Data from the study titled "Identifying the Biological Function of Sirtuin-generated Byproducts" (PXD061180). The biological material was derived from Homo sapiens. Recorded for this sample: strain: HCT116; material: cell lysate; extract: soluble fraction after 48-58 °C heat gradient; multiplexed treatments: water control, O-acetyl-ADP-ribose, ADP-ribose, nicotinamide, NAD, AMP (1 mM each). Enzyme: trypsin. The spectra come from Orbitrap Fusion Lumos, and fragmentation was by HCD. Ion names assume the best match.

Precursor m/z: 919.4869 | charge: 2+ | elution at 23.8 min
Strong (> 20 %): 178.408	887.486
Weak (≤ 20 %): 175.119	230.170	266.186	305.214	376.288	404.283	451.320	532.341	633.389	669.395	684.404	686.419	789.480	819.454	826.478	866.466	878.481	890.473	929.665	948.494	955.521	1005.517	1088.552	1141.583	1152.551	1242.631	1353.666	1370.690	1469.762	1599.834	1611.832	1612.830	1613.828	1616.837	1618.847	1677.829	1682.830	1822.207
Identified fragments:
175.119	y1 +R
686.419	y6
890.473	y8 +GM[Oxidation]
404.283	b1 +[TMTpro]-V
532.341	b2 +Q
633.389	b3 +T
819.454	b5 +GE
948.494	b6 +E
1005.517	b7 +G
1152.551	b8 +M[Oxidation]
669.395	y6-NH3
826.478	y8-CH4SO
955.521	y9-CH4SO
1141.583	y11-CH4SO
1242.631	y12-CH4SO
1370.690	y13-CH4SO
1088.552	b8-CH4SO
376.288	a1
887.486	precursor-CH4SO^2
305.214	whole tag
Proposed peptide: [TMTpro]-VQTGEEGM[Oxidation]PLSTIR
ID confidence: 90%
Elemental formula: C71[13C]7H133N19[15N]2O27S | Mass error: +0.9 ppm | Intensity explained: 49% | Cleavages seen: 8 of 13 | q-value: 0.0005 | Organism: Homo sapiens